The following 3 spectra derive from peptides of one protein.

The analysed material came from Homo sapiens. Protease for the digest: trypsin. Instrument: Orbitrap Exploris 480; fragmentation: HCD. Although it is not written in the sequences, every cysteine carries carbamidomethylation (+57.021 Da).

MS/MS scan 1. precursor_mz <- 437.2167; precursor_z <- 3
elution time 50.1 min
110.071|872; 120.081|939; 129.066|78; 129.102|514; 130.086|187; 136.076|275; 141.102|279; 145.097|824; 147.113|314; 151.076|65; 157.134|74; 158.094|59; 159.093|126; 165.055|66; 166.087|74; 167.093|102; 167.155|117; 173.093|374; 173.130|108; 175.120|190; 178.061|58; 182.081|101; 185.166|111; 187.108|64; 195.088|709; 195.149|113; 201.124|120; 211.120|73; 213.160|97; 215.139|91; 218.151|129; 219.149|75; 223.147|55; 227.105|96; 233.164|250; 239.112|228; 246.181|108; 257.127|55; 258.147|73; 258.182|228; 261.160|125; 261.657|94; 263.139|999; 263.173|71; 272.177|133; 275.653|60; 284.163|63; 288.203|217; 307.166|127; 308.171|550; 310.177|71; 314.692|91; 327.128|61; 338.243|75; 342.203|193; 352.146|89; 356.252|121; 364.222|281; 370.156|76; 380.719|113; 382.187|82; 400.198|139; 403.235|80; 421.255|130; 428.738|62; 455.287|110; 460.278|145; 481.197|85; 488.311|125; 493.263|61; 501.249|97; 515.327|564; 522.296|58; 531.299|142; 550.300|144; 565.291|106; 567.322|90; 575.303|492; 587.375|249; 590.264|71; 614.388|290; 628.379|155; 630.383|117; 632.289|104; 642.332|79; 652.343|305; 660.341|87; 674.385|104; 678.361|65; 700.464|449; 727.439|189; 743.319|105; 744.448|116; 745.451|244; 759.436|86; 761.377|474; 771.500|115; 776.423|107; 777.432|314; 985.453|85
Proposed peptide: LGHIEQMTHPF
Certainty: very strong, 99%
Alternatives: none
Assignments: y1 166.09, y2 263.14, y3 400.20, y4 501.25, y5 632.29, b3 308.17, b4 421.26, b5 550.30, b5^2 275.65, b6 678.36, y3-18 382.19, y6-17 743.32, y8-17 985.45, y10-17^2 590.26, b6-18 660.34, internal MTH-18 352.15, internal MTH 370.16, immonium H 110.07, immonium F 120.08

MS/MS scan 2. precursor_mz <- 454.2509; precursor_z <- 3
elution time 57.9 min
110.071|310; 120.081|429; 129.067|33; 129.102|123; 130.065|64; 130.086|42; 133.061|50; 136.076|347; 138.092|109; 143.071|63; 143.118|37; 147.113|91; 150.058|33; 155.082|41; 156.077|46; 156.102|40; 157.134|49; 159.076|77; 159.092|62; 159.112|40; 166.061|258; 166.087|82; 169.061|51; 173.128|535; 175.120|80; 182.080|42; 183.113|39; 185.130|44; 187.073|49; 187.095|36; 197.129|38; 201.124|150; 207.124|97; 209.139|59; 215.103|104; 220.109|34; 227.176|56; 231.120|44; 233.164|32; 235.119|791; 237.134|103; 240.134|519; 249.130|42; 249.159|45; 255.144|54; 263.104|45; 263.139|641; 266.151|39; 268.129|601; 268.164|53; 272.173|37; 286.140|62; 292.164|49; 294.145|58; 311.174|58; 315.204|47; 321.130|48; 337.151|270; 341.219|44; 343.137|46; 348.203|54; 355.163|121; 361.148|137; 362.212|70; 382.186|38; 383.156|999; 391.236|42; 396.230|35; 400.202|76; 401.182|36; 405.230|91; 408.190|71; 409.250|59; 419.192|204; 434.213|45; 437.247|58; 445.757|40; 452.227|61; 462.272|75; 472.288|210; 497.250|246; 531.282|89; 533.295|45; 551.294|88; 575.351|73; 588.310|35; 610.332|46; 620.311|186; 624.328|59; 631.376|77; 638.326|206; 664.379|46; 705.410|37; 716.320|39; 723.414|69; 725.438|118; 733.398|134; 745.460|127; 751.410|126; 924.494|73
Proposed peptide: TVVHGGSLIPHPF
Certainty: very strong, 99%
Alternatives: none
Assignments: y1 166.09, y2 263.14, y3 400.20, y4 497.25, y4^2 249.13, y5 610.33, y6 723.41, y6^2 362.21, y9 924.49, y10^2 531.28, b2 201.12, b4 437.25, b6 551.29, b7 638.33, b8 751.41, y3-18 382.19, b2-18 183.11, b7-18 620.31, b8-18 733.40, a2 173.13, internal IPH 348.20, immonium H 110.07, immonium F 120.08

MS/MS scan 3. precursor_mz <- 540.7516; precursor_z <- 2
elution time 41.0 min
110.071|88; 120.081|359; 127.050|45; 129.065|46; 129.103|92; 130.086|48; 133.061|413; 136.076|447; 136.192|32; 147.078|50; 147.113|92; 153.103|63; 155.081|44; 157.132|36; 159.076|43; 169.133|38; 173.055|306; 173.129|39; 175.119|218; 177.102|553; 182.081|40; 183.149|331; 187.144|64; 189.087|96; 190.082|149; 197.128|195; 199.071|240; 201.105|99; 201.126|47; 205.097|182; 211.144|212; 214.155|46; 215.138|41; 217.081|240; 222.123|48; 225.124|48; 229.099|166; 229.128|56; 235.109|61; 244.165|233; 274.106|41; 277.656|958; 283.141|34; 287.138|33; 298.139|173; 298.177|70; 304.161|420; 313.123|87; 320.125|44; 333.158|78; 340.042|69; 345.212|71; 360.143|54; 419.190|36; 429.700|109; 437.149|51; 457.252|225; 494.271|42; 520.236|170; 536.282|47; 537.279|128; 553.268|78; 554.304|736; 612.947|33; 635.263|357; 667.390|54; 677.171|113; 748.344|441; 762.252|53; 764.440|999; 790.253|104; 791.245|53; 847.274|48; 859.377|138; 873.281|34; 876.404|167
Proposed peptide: GFQLDTDER
Certainty: very strong, 99%
Alternatives: none
Assignments: y1 175.12, y2 304.16, y3 419.19, y4 520.24, y5 635.26, y6 748.34, y7 876.40, b2 205.10, b3 333.16, y2-17 287.14, y7-17 859.38, y7-18^2 429.70, a2 177.10, immonium F 120.08

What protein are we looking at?
Low-density lipoprotein receptor-related protein 2 (LRP2, P98164).